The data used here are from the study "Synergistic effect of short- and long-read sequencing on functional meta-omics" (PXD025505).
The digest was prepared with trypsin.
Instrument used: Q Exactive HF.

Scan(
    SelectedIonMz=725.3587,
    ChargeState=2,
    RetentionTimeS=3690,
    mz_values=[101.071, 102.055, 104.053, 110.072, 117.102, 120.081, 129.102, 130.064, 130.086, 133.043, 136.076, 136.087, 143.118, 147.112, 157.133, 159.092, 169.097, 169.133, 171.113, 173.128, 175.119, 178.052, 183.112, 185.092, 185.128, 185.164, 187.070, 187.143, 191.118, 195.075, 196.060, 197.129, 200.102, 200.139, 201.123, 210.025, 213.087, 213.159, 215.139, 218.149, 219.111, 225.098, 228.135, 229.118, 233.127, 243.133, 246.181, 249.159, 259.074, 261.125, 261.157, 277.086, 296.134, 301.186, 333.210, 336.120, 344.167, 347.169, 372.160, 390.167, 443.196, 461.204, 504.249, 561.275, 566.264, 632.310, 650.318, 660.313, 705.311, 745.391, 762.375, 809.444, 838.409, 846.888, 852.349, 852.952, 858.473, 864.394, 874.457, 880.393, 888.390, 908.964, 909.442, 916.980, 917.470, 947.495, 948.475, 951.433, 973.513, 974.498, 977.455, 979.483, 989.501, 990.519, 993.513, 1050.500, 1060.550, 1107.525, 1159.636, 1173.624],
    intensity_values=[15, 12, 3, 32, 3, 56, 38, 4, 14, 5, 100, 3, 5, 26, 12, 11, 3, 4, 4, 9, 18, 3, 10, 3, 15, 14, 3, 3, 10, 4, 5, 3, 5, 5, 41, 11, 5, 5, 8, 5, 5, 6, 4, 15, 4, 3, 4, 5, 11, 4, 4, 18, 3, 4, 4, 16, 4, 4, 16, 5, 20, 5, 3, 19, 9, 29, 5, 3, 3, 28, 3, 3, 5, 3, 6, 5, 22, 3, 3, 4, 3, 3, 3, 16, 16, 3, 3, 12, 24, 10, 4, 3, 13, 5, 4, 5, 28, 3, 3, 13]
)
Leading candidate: EM[+15.9949]IAMLLAGGQGSR
Probability correct: 90%
Next best: nothing close
Mods: oxidation on M2
Theoretical neutral mass: 1448.7116 Da
Precursor mass error: -6.0 ppm
Bonds covered: 9 of 13
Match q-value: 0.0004
Neutral mass: 1448.703 Da
Assigned peaks: y1 at 175.119, y5 at 504.249, y6 at 561.275, y7 at 632.310, y8 at 745.391, y9 at 858.473, y10 at 989.501, y11 at 1060.550, y12 at 1173.624, b2 at 277.086, b3 at 390.167, b4 at 461.204, b2-CH4SO at 213.087, b2-H2O at 259.074, b3-H2O at 372.160, b4-H2O at 443.196, a1 at 102.055, Imm-Q at 101.071, Imm-M at 104.053